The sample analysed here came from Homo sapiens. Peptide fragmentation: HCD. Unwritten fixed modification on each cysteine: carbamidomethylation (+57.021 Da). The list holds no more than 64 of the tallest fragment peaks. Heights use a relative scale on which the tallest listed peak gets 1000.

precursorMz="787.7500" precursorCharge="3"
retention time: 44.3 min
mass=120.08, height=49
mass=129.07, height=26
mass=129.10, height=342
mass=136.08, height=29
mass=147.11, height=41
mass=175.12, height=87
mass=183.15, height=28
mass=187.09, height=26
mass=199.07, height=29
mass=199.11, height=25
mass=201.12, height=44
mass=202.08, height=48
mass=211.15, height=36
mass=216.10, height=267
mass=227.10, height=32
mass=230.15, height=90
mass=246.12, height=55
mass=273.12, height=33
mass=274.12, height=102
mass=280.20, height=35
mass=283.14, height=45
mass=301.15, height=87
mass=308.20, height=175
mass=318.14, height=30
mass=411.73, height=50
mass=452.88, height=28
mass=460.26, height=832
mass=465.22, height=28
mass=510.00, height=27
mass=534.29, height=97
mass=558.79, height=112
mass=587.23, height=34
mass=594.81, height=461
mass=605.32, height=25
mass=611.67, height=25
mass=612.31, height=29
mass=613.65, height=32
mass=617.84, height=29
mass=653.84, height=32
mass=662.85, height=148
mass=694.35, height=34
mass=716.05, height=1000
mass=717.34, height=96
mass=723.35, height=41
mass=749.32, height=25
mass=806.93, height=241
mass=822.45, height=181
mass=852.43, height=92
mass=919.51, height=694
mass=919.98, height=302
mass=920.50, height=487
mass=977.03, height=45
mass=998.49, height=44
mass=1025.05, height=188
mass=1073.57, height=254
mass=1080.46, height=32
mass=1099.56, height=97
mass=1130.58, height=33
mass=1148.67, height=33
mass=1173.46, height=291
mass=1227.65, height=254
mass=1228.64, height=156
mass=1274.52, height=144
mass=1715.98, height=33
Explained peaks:
| m/z | ion |
|---|---|
| 120.08 | imm(F) |
| 136.08 | imm(Y) |
| 175.12 | y1 |
| 199.07 | b2-NH3 |
| 216.10 | b2 |
| 308.20 | PPL internal |
| 318.14 | PGY internal |
| 411.73 | y8(2+) |
| 460.26 | y9(2+) |
| 465.22 | PGYF internal |
| 534.29 | PPLPE internal |
| 694.35 | PGYFTK internal |
| 716.05 | y20(3+) |
| 806.93 | y15(2+) |
| 822.45 | y8 |
| 919.51 | y9 |
| 919.98 | y17(2+) |
| 1025.05 | y19(2+) |
| 1073.57 | y20(2+) |
Suggested sequence: TNPPLPEPGYFTKPPIAAHASR, 0.90
Molecular formula: C109H165N29O30
Precursor error: +0.2 ppm
Intensity explained: 53%
Source protein: E3 SUMO-protein ligase RanBP2 (RANBP2, P49792)